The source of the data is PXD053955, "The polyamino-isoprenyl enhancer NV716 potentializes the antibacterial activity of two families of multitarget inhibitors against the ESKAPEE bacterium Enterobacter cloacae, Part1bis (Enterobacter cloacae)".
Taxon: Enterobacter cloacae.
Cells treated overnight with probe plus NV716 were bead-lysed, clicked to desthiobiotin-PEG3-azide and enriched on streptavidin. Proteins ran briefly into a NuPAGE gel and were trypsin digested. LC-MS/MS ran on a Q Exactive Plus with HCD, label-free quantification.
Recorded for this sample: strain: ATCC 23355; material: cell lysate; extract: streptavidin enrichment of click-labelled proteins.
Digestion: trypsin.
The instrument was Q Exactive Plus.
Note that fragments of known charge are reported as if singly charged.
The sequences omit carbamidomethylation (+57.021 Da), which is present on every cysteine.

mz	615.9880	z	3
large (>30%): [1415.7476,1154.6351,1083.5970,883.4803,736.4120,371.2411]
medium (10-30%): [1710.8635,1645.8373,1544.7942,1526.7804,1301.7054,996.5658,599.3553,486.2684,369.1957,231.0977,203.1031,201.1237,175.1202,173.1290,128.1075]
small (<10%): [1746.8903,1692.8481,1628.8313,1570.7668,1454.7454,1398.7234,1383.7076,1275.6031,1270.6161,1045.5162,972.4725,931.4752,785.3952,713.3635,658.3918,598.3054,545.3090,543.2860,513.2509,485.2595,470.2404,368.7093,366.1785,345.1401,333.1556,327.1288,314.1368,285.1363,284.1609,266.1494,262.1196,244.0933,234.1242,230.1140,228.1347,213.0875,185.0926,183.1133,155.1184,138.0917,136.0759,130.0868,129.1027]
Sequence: VTTENFASLFHIDPVR (confidence 99%)
Molecular formula: C84H128N22O25 | Mass error: +0.0 ppm | Intensity explained: 79% | Bonds covered: 14 of 15 | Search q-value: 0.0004 | Species: Enterobacter cloacae
Assignments: {"173.13": "a2", "175.12": "y1", "183.11": "b2-H2O", "185.09": "internal DP-CO", "201.12": "b2", "203.10": "internal TT", "213.09": "internal DP", "231.10": "internal TE", "234.12": "internal NF-CO", "244.09": "internal EN", "262.12": "internal NF", "284.16": "b3-H2O", "285.14": "internal FH", "327.13": "internal TEN-H2O", "333.16": "internal NFA", "345.14": "internal TEN", "366.18": "internal HID", "368.71": "y6^2", "371.24": "y3", "485.26": "internal SLFH", "486.27": "y4", "513.25": "internal FHID", "599.36": "y5", "736.41": "y6", "883.48": "y7", "996.57": "y8", "1083.60": "y9", "1154.64": "y10", "1301.71": "y11", "1398.72": "y12-NH3", "1415.75": "y12", "1526.78": "y13-H2O", "1544.79": "y13", "1645.84": "y14", "1746.89": "y15"}